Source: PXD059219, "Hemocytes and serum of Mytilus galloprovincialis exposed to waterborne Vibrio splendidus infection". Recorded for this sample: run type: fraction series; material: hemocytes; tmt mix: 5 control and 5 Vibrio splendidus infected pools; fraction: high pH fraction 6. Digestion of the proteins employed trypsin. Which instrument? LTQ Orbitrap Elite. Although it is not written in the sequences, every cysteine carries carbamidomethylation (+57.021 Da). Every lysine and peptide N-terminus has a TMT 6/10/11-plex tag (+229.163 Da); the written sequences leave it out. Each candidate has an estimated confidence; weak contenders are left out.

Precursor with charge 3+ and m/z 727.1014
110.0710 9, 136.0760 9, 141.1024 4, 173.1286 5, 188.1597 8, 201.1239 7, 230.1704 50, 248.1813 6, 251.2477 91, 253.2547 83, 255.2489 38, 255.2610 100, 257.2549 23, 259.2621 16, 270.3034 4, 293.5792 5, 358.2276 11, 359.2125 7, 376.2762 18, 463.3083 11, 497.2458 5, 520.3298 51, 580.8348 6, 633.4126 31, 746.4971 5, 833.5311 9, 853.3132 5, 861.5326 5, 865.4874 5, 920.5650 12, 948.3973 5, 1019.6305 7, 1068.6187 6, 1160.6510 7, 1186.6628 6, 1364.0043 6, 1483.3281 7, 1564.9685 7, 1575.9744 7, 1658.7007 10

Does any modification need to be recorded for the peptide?
No, nothing to report.

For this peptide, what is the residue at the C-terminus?
That is lysine (K).

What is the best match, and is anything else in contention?
EKDSLEVSSLLGSK (high, 99%)

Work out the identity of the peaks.
230.1704 cleaved tag; 359.2125 b1+; 376.2762 y1+; 463.3083 y2+; 520.3298 y3+; 580.8348 b6++; 633.4126 y4+; 746.4971 y5+; 833.5311 y6+; 920.5650 y7+; 1019.6305 y8+; 1160.6510 b6+

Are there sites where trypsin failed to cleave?
1 missed, following K2.

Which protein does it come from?
WH1 domain-containing protein (MGAL_10B012552, A0A8B6FR94), residues 311 to 324.

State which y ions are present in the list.
y1, y2, y3, y4, y5, y6, y7 and y8.